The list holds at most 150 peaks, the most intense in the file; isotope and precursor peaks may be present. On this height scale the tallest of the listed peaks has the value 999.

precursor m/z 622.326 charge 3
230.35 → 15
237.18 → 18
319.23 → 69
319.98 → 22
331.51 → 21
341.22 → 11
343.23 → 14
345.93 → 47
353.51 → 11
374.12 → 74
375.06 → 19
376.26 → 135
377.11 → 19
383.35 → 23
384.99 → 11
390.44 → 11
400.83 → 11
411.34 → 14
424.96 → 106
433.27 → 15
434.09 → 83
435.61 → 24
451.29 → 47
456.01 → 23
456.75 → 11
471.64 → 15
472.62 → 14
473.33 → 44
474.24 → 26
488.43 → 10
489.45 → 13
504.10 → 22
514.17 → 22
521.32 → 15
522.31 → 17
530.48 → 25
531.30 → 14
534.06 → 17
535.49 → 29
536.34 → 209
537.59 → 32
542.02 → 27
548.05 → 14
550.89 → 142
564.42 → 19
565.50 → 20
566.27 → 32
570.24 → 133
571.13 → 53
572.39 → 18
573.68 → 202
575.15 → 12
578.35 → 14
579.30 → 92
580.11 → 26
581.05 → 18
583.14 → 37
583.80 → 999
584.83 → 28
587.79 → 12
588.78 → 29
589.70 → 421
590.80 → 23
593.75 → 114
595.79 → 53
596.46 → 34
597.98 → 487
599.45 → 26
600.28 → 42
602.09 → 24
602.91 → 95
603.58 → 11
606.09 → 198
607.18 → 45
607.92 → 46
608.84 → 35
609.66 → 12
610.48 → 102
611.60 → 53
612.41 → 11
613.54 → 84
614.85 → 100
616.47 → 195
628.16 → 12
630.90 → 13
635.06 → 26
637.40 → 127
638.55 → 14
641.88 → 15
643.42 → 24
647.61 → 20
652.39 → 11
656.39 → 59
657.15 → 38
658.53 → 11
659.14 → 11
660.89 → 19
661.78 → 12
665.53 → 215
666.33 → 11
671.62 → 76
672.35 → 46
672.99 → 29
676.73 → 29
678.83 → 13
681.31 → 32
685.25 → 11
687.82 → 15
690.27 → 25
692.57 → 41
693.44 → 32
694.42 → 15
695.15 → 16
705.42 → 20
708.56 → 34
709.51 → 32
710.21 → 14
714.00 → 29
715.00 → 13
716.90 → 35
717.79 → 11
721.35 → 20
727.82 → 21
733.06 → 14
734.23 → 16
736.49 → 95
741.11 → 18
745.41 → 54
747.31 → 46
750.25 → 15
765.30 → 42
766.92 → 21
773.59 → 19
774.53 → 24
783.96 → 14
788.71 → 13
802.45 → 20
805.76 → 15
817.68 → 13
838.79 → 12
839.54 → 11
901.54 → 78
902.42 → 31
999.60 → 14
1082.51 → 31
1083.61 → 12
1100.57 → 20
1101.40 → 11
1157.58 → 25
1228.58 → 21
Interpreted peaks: {"376.26": "y1 +K(tmt)", "536.34": "y2 +C(cam)", "637.40": "y3 +T", "708.56": "y4 +A", "765.30": "y5 +G", "434.09": "y6++ +T", "1100.57": "b8", "550.89": "b8++", "1157.58": "b9 +G", "579.30": "b9++", "665.53": "b11++ +AT", "424.96": "y6-H2O++", "802.45": "b6-H3PO4", "901.54": "b7-H3PO4", "570.24": "b9-H2O++", "606.09": "b10-H2O++", "736.49": "b12-H2O++", "614.85": "b10++ or y10-H2O++", "589.70": "p-H3PO4+++", "377.11": "y1 M+1", "638.55": "y3 M+1", "902.42": "b7-H3PO4 M+1", "1101.40": "b8 M+1"}
Likeliest peptide: (tmt)-IIYGGS(ph)VTGATC(cam)K(tmt) (good); (tmt)-IIYGGSVT(ph)GATC(cam)K(tmt) (speculative)
Same sequence; the site is what is uncertain.
Monoisotopic mass: 1863.9571 Da | Protein: Triosephosphate isomerase (Tpi1, P17751) | Residues: 207-219 | Taxon: Mus musculus

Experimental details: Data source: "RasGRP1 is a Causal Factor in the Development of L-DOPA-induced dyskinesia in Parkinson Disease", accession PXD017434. The sample comes from Mus musculus. Striatum lysed in RIPA, acetone precipitated, reduced/alkylated, trypsin digested, TMT labelled and pooled; phosphopeptides enriched with Fe-NTA; nanoLC on PepMap C18 (240 min gradient), Orbitrap Fusion SPS-MS3. Sample conditions: material: striatum; treatment: L-DOPA; extract: phosphopeptide enrichment (Fe-NTA). Peptides were generated by digestion with trypsin. The spectra come from Orbitrap Fusion, and fragmentation was by CID. Low-resolution MS/MS; allow 0.5 m/z on fragment masses.